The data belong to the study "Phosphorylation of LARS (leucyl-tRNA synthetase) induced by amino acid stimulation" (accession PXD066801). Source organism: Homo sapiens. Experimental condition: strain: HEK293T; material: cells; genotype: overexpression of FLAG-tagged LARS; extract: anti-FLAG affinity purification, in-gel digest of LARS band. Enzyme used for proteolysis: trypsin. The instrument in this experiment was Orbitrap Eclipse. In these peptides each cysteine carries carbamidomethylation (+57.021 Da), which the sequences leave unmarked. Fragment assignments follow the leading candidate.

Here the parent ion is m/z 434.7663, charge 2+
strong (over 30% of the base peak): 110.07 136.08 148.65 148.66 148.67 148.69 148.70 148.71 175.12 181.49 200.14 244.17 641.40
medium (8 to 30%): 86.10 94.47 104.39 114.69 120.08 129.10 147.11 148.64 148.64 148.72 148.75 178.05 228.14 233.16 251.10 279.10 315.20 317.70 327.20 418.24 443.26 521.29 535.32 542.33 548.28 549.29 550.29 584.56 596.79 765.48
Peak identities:
ion	m/z
y1 +K	147.11
y2 +P	244.17
y3 +A	315.20
y5 +AG	443.26
y6 +V	542.33
y7 +V	641.40
b2 +NL	228.14
b3 +V	327.20
y1-H2O	129.10
a2	200.14
imm(L/I)	86.10
Putative peptide: NLVVAGAPK (prob. 99%)
Chemical formula: C39H69N11O11
Precursor mass error: +0.3 ppm
Matched intensity: 22%
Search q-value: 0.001
Neutral mass: 867.518 Da
Residues the ladder does not order: N1-L2, A5-G6